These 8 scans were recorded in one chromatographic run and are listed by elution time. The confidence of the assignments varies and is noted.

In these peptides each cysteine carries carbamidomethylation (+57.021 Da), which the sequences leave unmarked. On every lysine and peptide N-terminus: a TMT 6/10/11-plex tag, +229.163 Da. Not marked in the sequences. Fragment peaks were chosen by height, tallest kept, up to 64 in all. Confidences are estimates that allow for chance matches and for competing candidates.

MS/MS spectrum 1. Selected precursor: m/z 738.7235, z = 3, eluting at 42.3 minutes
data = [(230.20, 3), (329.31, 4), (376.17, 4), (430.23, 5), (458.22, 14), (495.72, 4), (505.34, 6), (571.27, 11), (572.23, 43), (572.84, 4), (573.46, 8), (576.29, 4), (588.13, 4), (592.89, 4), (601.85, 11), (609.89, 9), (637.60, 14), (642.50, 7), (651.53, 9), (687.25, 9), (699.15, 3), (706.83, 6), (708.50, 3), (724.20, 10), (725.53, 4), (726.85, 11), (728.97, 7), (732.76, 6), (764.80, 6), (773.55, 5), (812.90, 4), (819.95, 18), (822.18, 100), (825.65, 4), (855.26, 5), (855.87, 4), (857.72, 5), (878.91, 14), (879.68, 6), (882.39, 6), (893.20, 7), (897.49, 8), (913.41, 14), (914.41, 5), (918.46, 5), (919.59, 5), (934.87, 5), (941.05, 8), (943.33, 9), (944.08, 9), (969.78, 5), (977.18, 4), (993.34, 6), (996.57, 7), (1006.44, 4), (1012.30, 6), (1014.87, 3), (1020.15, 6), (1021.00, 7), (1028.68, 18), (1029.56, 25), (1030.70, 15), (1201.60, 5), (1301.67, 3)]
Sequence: none found
Measured neutral mass: 2213.149 Da

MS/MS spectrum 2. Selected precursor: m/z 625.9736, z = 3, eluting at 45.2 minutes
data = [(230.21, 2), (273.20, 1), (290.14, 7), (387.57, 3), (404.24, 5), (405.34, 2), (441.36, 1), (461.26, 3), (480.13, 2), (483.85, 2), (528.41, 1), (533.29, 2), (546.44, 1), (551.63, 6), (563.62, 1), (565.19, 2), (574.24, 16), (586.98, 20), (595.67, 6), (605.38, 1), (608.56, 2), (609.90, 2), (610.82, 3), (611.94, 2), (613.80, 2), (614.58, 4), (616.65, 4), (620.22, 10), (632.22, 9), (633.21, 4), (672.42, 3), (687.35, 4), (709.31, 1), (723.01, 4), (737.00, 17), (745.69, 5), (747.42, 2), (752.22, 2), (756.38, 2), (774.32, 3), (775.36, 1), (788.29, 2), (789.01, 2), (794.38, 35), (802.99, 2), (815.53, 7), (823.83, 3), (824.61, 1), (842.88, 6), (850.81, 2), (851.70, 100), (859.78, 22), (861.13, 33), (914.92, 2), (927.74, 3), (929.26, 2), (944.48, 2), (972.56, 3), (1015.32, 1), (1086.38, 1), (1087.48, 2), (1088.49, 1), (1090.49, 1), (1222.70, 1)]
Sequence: ACLISLGYDVENDR, carrying a sodium ion in place of a proton (+21.982 Da) at an undetermined site, probability 90%
From protein: Alpha-actinin-4 (ACTN4, O43707)
Residues: 792-805
Measured neutral mass: 1874.899 Da
Annotated peaks:
y2: 290.14
y3: 404.24
y3 13C: 405.34
b2: 461.26
y9^2: 551.63
b3: 574.24
y10-NH3^2: 586.98
y10^2: 595.67
b9-H2O^2: 613.80
p-H2O^3: 620.22
y5: 632.22
y5 13C: 633.21
b10^2: 672.42
b4: 687.35
b11^2: 737.00
b5-H2O: 756.38
b5: 774.32
b5 13C: 775.36
y13^2: 788.29
b12^2: 794.38
b13^2: 851.70
b7: 944.48

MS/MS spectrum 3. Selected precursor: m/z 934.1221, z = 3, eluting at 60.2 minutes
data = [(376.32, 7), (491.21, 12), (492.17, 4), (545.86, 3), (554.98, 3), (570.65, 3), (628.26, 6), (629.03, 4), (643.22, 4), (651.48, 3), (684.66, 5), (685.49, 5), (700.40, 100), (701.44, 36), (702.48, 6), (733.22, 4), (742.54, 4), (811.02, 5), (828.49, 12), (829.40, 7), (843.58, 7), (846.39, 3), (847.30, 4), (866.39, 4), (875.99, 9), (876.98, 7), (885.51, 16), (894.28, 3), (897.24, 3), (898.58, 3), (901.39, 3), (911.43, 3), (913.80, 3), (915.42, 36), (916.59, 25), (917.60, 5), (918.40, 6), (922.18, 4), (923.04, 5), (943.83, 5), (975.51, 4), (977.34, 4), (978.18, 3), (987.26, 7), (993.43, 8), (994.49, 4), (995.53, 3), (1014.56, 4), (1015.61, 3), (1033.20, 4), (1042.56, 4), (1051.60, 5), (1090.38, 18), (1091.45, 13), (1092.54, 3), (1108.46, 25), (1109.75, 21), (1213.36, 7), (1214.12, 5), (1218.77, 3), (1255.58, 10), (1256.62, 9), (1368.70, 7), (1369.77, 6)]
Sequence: YS(+79.97)SCSTIFLDDSTVSQPNLK, probability 30% / YSS(+79.97)CSTIFLDDSTVSQPNLK, probability 30% / Y(+79.97)SSCSTIFLDDSTVSQPNLK, probability 25% / YSSCS(+79.97)TIFLDDSTVSQPNLK, probability 10%
Localization is not certain.
From protein: Cyclin-Y (CCNY, Q8ND76)
Residues: 98-117
Measured neutral mass: 2799.344 Da
Annotated peaks, assuming the first:
y1: 376.32
y4: 700.40
y4 13C: 701.44
y5: 828.49
y5 13C: 829.40
y6: 915.42
y6 13C: 916.59
b6-H2O: 977.34
y7: 1014.56
y7 13C: 1015.61
b7-H2O or b17-H2O^2: 1090.38
b7: 1108.46
b8: 1255.58
b8 13C: 1256.62
b9: 1368.70
b9 13C: 1369.77

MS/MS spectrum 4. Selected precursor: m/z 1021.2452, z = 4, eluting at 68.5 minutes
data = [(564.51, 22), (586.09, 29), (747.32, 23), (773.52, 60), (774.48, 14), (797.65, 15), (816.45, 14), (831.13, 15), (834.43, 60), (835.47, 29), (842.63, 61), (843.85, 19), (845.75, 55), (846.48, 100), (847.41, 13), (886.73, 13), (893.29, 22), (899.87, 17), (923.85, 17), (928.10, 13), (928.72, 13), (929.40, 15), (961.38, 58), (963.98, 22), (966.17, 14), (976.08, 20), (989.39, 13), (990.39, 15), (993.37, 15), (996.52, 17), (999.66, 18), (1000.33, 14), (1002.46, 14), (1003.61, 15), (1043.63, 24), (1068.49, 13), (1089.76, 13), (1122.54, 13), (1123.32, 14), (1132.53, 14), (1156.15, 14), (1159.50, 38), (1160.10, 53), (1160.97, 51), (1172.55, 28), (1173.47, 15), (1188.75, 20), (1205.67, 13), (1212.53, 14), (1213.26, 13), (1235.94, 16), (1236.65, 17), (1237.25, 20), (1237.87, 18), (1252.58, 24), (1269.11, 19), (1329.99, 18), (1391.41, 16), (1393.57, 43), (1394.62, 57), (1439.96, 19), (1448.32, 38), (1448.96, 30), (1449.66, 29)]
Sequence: IADAFSPASVDNQLNAQLAAGNPGYNPYVECQDSVR via the M+1 peak, probability 55% / IADAFSPASVDNQLNAQLAAGNPGYN(+0.98)PYVECQDSVR, probability 10% / IADAFSPASVDNQLNAQLAAGN(+0.98)PGYNPYVECQDSVR, probability 10%
Measured neutral mass: 4080.952 Da (M+1 peak)
Annotated peaks, assuming the first:
b5 or y6-NH3: 747.32
b13^2: 773.52
b6-H2O: 816.45
b6: 834.43
b6 13C: 835.47
y14^2: 842.63
y7: 893.29
y16^2: 928.10
b8: 1002.46
b10: 1188.75
y22^2: 1212.53
y10: 1252.58

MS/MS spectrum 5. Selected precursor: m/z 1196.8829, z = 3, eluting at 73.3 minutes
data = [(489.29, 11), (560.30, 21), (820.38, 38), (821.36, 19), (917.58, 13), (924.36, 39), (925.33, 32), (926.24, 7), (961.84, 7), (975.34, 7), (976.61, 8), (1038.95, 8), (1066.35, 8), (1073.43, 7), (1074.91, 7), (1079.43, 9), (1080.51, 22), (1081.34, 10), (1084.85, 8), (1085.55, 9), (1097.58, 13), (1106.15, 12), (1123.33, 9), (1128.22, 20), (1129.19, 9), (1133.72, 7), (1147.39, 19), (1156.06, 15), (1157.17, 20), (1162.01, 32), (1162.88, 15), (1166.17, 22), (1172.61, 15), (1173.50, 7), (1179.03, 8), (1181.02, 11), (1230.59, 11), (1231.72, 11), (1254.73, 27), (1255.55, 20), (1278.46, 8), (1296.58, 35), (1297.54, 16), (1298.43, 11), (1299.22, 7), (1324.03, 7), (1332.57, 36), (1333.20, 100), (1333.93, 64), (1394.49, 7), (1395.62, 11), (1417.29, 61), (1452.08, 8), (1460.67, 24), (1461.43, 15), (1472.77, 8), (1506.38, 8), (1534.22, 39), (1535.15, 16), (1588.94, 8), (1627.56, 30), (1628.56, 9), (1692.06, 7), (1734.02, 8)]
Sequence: CVAPYPSLLSSEDN(+0.98)ADDEVDTRPASFWETS, probability 25%
Measured neutral mass: 3587.627 Da
Annotated peaks:
b2: 489.29
b3: 560.30
b5: 820.38
b5 13C: 821.36
b6: 917.58
y8: 924.36
y17-H2O^2: 961.84
b16^2: 975.34
y9: 1080.51
y9 13C: 1081.34
b18^2: 1097.58
b19^2: 1147.39
b9: 1230.59
b9 13C: 1231.72
y11: 1296.58
y11 13C: 1297.54
b22-H2O^2: 1324.03
b22^2: 1333.20
y12: 1395.62
b24^2: 1417.29
b25^2: 1460.67
y27-H2O^2: 1506.38
b26^2: 1534.22
b27^2: 1627.56
b28^2: 1692.06

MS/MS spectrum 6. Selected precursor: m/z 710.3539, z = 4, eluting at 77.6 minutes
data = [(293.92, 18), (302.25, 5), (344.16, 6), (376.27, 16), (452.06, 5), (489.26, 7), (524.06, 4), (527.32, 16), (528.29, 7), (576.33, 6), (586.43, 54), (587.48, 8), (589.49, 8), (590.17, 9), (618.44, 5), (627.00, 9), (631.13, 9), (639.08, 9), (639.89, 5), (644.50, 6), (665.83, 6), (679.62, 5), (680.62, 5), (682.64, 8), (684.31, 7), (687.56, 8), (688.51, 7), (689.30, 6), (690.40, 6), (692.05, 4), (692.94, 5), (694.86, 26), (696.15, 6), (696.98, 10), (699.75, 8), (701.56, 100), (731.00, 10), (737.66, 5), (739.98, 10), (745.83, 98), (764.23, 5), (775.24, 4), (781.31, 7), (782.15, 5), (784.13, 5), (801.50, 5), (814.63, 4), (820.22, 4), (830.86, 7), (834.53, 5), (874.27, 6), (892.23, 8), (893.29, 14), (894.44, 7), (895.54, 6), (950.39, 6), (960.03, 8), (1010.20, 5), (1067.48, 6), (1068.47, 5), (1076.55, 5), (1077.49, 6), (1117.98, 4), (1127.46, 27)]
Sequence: MQEAMTQEVSDVFSDTTTPIK + a sodium ion in place of a proton (+21.982 Da) (site open), probability 90%
From protein: Vinculin (VCL, P18206)
Residues: 587-607
Measured neutral mass: 2837.386 Da
Annotated peaks:
y3^2: 293.92
y1: 376.27
y3: 586.43
y3 13C: 587.48
a3 or b8^2: 590.17
b3: 618.44
y9^2: 631.13
b10^2: 682.64
y4: 687.56
y16^2: 1010.20
b18^2: 1127.46

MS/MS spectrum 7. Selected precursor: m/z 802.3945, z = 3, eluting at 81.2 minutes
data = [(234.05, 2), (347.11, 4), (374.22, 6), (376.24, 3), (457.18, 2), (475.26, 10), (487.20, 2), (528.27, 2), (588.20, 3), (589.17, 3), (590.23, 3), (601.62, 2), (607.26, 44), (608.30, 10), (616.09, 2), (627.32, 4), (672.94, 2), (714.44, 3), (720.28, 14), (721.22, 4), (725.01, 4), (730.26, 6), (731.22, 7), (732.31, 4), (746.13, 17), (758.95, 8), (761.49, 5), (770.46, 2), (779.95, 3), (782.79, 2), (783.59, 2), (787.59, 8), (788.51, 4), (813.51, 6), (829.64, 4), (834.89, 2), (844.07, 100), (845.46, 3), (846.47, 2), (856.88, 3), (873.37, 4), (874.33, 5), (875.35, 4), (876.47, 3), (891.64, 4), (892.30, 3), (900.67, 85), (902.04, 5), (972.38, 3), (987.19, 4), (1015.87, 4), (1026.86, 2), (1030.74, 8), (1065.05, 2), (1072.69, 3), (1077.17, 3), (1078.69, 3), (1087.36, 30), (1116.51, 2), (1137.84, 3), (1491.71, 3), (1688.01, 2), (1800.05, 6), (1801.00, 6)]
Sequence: MGGLEEDTEIMDNLNHK via the M+1 peak, probability 35% / LEEDLQDDEIEMLVDDPR via the M+2 peak, probability 25%
Different peptides fit this precursor.
Measured neutral mass: 2404.162 Da (M+1 peak)
Annotated peaks, assuming the first:
y1: 376.24
b3-H2O: 457.18
b3: 475.26
b4: 588.20
y8^2: 607.26
y3: 627.32
y11^2: 779.95
y12^2: 844.07
y12: 1688.01

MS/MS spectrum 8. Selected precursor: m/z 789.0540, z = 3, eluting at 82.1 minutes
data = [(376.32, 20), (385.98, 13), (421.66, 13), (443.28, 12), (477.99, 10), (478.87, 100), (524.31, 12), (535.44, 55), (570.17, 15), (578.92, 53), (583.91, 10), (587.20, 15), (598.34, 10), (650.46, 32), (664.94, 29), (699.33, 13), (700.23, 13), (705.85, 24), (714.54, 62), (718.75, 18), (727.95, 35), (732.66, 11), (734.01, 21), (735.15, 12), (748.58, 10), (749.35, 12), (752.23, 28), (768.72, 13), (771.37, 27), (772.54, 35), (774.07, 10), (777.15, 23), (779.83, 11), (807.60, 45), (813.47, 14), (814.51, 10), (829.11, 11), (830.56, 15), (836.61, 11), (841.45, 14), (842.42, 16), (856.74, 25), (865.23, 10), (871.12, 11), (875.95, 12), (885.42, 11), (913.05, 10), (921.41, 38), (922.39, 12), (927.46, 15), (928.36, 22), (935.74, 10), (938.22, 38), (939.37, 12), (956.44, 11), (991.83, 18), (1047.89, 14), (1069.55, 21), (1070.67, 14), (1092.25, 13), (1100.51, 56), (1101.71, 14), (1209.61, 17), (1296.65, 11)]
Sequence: TIQGAANALSGDVWDIDNEF, probability 90%
Modifications: only the fixed ones
Error: -1.5 ppm
Intensity explained: 46%
From protein: Transferrin receptor protein 1 (TFRC, P02786)
Residues: 741-760
Measured neutral mass: 2364.140 Da
Order not fixed by the main ion series: T1-A6, G11-D12, D15-I16, D17-E19
Annotated peaks:
b8^2: 478.87
b9^2: 535.44
b10^2: 578.92
b11-H2O^2: 598.34
b12^2: 664.94
b13^2: 714.54
y6: 752.23
b6: 771.37
b14^2: 807.60
b7: 885.42
b16^2: 921.41
y7: 938.22
y7 13C: 939.37
b8: 956.44
b9: 1069.55
b9 13C: 1070.67
b19^2: 1100.51

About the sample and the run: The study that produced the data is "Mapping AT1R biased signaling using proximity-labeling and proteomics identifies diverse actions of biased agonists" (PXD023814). Origin (species): Homo sapiens. The study maps proteins near the angiotensin II type 1 receptor (AT1R) after stimulation with six ligands of different bias (full agonist, partial agonist, G protein-biased and beta-arrestin-biased agonists) at 90 s, 10 min and 60 min, using APEX peroxidase proximity labeling in receptor-overexpressing cells. Biotinylated proteins were enriched and quantified by multiplexed TMT proteomics, with four independent experiments per time point. Recorded for this sample: material: cells (streptavidin-enriched proximity-labeled proteins); genotype: doxycycline-inducible AT1R-APEX overexpression; extract: biotin-streptavidin enrichment; method: TMT multiplexed labeling, Orbitrap. The proteins were cleaved with trypsin. Frag. method: CID. Fragment tolerance: 0.5 m/z.